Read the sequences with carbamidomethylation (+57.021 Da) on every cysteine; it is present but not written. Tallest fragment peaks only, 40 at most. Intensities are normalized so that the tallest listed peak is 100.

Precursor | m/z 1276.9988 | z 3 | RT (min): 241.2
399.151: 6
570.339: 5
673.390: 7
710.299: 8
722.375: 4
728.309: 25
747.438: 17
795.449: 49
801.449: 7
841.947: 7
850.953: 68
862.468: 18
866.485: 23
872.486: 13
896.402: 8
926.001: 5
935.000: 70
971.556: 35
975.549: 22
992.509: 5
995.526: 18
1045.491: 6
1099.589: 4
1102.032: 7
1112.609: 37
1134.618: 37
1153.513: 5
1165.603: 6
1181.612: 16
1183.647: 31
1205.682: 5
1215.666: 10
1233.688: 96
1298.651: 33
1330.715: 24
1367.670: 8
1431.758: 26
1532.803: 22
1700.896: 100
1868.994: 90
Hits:
  KGSITSVQAVYVPADDLTDPAPATTFAHLDATTVLSR (0.99)
Modified residues: none
Precursor error: +4.3 ppm
Matched intensity: 78%
Bonds covered: 17 of 36
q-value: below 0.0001
Protein's organism: Toxoplasma gondii
Observed mass: 3827.975 Da
Order not shown by the fragments: K1-V7, P13-D16, L17-T18, P20-A21, P22-A23, T25-F26, A31-R37
Fragment matches:
747.438	y7
862.468	y8
975.549	y9
1112.609	y10
1183.647	y11
1431.758	y13
1532.803	y14
1700.896	y16
850.953	y16^2
1868.994	y18
935.000	y18^2
992.509	y19^2
1099.589	y21^2
1298.651	y25^2
673.390	b7
801.449	b8
872.486	b9
971.556	b10
1134.618	b11
1233.688	b12
841.947	y16-H2O^2
926.001	y18-H2O^2
1215.666	b12-H2O
399.151	int PADD

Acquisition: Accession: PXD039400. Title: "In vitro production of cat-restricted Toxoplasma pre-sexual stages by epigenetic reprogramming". Species listed for the study: Homo sapiens and Toxoplasma gondii RH. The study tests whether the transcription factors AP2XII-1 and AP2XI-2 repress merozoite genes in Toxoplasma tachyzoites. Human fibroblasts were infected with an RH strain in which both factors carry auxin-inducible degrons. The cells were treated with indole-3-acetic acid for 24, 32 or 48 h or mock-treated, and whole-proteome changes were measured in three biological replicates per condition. Conditions of this sample: strain: RH AP2XII-1 mAID / AP2XI-2 mAID; material: infected human foreskin fibroblast cells; genotype: AP2XII-1 and AP2XI-2 conditional double knockdown (auxin-inducible degron); treatment: indole-3-acetic acid (AP2 depletion); time: 48 h; medium: DMEM with 10% fetal bovine serum. Proteolytic enzyme: trypsin. MS/MS acquired on Q Exactive HF.